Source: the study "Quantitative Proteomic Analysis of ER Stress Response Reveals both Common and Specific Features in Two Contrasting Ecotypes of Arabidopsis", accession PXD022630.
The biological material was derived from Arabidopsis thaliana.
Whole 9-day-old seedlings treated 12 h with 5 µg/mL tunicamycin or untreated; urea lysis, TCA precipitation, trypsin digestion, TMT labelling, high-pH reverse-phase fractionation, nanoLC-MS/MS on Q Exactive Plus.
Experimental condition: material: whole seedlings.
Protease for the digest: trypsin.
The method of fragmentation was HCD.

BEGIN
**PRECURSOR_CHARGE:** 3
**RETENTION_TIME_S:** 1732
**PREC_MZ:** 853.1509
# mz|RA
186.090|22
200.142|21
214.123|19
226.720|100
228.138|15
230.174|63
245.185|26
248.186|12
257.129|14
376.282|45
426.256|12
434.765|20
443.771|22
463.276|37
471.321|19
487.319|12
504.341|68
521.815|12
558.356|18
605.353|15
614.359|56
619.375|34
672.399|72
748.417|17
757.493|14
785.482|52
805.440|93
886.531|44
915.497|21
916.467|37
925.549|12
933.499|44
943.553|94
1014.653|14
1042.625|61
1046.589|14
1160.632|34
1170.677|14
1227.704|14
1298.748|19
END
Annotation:
ion	m/z
y1	376.282
y2	504.341
y3	619.375
y4	748.417
y5	805.440
y6	933.499
y7	1046.589
y8	1160.632
b3	471.321
b4	558.356
b5	672.399
b6	785.482
b7	886.531
b8	943.553
b9	1042.625
b10	1170.677
b11	1227.704
b12	1298.748
y2-NH3	487.319
y6-H2O	915.497
y6-NH3	916.467
b8-H2O	925.549
a6	757.493
int QG	186.090
int NL-CO	200.142
int VN	214.123
int NL	228.138
int QGA	257.129
intact tag	230.174
Peptide matches:
#1 [TMT6plex]-AGISNLTGVQGAVNIQGEDQK[TMT6plex] (very strong)
Calculated monoisotopic mass: 2556.3913 Da | Precursor mass error: +15.5 ppm | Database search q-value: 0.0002 | Measured neutral mass: 2556.431 Da